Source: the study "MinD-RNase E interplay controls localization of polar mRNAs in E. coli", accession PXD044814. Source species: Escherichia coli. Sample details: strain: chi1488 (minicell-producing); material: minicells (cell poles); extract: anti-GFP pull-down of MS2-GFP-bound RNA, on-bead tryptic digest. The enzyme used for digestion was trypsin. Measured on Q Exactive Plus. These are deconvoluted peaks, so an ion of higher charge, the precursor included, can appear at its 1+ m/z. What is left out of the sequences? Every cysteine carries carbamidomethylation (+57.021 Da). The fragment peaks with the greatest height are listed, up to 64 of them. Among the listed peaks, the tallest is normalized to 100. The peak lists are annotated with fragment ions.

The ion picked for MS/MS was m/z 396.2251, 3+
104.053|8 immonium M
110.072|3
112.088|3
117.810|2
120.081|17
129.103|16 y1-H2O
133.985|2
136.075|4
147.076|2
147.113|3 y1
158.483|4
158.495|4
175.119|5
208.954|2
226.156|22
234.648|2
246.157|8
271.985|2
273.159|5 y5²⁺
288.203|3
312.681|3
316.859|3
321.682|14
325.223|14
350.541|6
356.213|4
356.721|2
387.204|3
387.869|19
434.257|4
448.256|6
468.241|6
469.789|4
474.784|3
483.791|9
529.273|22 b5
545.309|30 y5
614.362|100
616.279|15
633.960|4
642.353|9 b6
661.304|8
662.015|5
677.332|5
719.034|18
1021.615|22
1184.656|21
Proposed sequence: MVINALNANVK
Confidence: 0.80
Measured neutral mass: 1185.653 Da